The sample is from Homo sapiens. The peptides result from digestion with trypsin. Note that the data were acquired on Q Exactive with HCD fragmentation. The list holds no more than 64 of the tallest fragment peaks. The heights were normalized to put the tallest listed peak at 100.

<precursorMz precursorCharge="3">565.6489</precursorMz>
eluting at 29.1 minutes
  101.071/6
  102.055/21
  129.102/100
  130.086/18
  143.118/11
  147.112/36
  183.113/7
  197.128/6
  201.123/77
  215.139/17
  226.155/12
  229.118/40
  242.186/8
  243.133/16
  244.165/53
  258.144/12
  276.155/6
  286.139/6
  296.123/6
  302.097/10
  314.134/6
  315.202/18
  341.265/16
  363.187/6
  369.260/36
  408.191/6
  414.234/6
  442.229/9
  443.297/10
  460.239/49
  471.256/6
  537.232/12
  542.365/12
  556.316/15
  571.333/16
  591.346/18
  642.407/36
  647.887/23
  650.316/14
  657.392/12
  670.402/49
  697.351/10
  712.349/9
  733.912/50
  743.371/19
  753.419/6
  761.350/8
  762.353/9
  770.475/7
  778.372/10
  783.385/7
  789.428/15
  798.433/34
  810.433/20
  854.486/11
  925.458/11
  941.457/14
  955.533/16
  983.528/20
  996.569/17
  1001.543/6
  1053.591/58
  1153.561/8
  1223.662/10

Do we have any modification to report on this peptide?
Nope.

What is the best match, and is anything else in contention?
#1 VEGDLKGPEIDVKAPK (prob. 0.99)

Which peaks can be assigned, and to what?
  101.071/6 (?)
  102.055/21 (imm. E)
  129.102/100 (y1-H2O)
  130.086/18 (y1-NH3)
  143.118/11 (?)
  147.112/36 (y1)
  183.113/7 (?)
  197.128/6 (?)
  201.123/77 (a2)
  215.139/17 (?)
  226.155/12 (y2-H2O)
  229.118/40 (b2)
  242.186/8 (internal LK)
  243.133/16 (?)
  244.165/53 (y2)
  258.144/12 (a3)
  276.155/6 (?)
  286.139/6 (b3)
  296.123/6 (?)
  302.097/10 (internal EGD)
  314.134/6 (?)
  315.202/18 (y3)
  341.265/16 (?)
  363.187/6 (?)
  369.260/36 (?)
  408.191/6 (?)
  414.234/6 (internal GDLK)
  442.229/9 (?)
  443.297/10 (y4)
  460.239/49 (?)
  471.256/6 (?)
  537.232/12 (?)
  542.365/12 (y5)
  556.316/15 (?)
  571.333/16 (?)
  591.346/18 (y11^2+)
  642.407/36 (?)
  647.887/23 (y12^2+)
  650.316/14 (?)
  657.392/12 (y6)
  670.402/49 (?)
  697.351/10 (?)
  712.349/9 (?)
  733.912/50 (y14^2+)
  743.371/19 (?)
  753.419/6 (?)
  761.350/8 (?)
  762.353/9 (?)
  770.475/7 (y7)
  778.372/10 (?)
  783.385/7 (?)
  789.428/15 (y15-H2O^2+)
  798.433/34 (y15^2+)
  810.433/20 (?)
  854.486/11 (?)
  925.458/11 (b9)
  941.457/14 (?)
  955.533/16 (?)
  983.528/20 (?)
  996.569/17 (y9)
  1001.543/6 (?)
  1053.591/58 (y10)
  1153.561/8 (b11)
  1223.662/10 (?)
Probably mixed in: LEEAGGATSVQIEM[+15.9949]NK, charge 3, m/z 564.94; its peaks: b2 (243.133); y3 (408.191); y4 (537.232); y5 (650.316); y6 (778.372)